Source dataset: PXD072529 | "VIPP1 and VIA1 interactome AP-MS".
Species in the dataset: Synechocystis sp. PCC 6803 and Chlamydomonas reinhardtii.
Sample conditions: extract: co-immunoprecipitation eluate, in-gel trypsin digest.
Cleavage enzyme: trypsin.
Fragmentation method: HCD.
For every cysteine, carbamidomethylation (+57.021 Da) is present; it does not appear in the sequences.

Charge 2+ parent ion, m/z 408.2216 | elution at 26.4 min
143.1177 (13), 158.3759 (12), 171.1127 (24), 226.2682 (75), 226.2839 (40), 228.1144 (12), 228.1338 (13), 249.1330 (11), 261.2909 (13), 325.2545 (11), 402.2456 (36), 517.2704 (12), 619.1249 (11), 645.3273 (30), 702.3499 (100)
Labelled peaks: [(402.2456, "y4"), (517.2704, "y5 +D"), (645.3273, "y7 +GA"), (702.3499, "y8 +G"), (171.1127, "b2 +LG"), (228.1338, "b3 +G"), (143.1177, "a2")]
Peptide call: LGGADGVAR - confident
Modifications: none; Calculated mass: 814.4297 Da; Mass error: -1.3 ppm; Explained intensity: 55%; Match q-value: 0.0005; Organism: Chlamydomonas reinhardtii